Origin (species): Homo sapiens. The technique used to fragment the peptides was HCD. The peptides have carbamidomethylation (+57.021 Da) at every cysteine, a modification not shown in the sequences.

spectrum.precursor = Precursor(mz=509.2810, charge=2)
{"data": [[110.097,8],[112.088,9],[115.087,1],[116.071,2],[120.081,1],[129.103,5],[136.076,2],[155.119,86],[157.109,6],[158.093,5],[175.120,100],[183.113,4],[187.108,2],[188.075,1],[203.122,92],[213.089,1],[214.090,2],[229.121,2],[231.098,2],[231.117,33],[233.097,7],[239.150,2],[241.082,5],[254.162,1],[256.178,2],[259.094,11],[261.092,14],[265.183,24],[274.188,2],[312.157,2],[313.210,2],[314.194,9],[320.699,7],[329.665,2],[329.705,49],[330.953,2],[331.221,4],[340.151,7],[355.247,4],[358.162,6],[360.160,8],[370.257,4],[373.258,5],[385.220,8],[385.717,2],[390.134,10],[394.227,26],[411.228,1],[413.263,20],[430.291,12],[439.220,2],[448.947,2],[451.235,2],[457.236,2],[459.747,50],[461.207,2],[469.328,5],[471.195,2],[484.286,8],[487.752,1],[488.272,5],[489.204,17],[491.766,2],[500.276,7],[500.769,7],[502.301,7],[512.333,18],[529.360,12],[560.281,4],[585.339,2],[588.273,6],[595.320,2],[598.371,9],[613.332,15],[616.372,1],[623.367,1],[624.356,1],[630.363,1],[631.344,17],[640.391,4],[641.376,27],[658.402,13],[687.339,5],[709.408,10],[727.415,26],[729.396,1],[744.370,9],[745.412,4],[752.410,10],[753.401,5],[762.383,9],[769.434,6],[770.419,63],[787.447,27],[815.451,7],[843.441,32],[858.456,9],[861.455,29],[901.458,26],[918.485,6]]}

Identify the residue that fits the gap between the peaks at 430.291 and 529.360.
The step is 99.069; valine (V) has residue mass 99.068 and matches it.

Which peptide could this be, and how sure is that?
#1 VMEEVVRR (prob. 99%)

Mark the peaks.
{"175.120": "y1 +R", "331.221": "y2 +R", "430.291": "y3 +V", "529.360": "y4 +V", "265.183": "y4^2", "658.402": "y5 +E", "329.705": "y5^2", "787.447": "y6 +E", "394.227": "y6^2", "918.485": "y7 +M", "459.747": "y7^2", "231.117": "b2 +VM", "360.160": "b3 +E", "489.204": "b4 +E", "588.273": "b5 +V", "687.339": "b6 +V", "843.441": "b7 +R", "157.109": "y1-H2O", "158.093": "y1-NH3", "313.210": "y2-H2O", "314.194": "y2-NH3", "413.263": "y3-NH3", "512.333": "y4-NH3", "640.391": "y5-H2O", "641.376": "y5-NH3", "320.699": "y5-H2O^2", "769.434": "y6-H2O", "770.419": "y6-NH3", "385.220": "y6-H2O^2", "385.717": "y6-NH3^2", "901.458": "y7-NH3", "451.235": "y7-NH3^2", "471.195": "b4-H2O", "203.122": "a2", "461.207": "a4", "560.281": "a5", "815.451": "a7", "500.276": "p-H2O^2", "500.769": "p-NH3^2", "229.121": "int(EV)", "231.098": "int(EE-CO)", "233.097": "int(ME-CO)", "241.082": "int(EE-H2O)", "256.178": "int(VR)", "259.094": "int(EE)", "261.092": "int(ME)", "340.151": "int(EEV-H2O)", "355.247": "int(VVR)", "358.162": "int(EEV)", "390.134": "int(MEE)", "484.286": "int(EVVR)", "112.088": "R-NH3 immonium"}